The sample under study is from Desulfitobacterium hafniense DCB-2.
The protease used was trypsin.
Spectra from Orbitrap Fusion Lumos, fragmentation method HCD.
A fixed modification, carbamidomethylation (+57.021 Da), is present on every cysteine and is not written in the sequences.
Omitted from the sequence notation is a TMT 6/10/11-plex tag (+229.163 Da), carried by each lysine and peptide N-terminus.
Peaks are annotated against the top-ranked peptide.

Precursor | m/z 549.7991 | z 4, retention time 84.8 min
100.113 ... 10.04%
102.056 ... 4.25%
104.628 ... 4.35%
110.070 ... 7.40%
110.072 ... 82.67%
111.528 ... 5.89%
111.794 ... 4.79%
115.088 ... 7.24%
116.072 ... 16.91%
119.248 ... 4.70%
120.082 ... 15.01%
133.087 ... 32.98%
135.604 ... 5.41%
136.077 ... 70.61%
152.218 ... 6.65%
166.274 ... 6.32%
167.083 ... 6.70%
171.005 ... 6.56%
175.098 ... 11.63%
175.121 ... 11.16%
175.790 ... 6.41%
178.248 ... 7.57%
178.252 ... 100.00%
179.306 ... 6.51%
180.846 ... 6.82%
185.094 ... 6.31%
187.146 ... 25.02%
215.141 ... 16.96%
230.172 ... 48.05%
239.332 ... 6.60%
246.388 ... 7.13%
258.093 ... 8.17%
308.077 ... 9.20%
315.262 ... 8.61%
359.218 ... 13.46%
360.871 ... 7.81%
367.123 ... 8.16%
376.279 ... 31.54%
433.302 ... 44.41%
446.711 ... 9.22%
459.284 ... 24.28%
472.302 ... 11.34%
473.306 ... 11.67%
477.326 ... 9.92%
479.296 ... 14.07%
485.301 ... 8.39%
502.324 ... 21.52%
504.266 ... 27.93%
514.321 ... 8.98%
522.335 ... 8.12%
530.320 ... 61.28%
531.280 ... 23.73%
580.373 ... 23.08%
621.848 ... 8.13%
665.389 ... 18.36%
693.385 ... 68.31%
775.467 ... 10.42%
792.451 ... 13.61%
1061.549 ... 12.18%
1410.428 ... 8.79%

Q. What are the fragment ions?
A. 376.28 (y1 +K), 433.30 (y2 +G), 580.37 (y3 +F), 359.22 (y4²⁺ +H), 1061.55 (y7 +PCS), 531.28 (y7²⁺), 459.28 (b3 +GAT), 530.32 (b4 +A), 693.39 (b5 +Y), 792.45 (b6 +V), 502.32 (a4), 665.39 (a5), 187.15 (internal TL-CO), 215.14 (internal TL), 258.09 (internal PC), 102.06 (imm. E), 110.07 (imm. H), 120.08 (imm. F), 136.08 (imm. Y), 230.17 (tag ion)

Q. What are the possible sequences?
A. GATAYVTLEPCSHFGK, 99%

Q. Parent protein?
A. Riboflavin biosynthesis protein RibD (Dhaf_2808, B8FXB3), residues 66 to 81.

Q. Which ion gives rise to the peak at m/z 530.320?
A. That peak, m/z 530.320, is b4: the first 4 residues (GATA), charge 1+.

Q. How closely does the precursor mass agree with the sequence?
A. The error is +10.1 ppm relative to the theoretical m/z of 549.7935.

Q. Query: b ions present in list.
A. b3, b4, b5 and b6.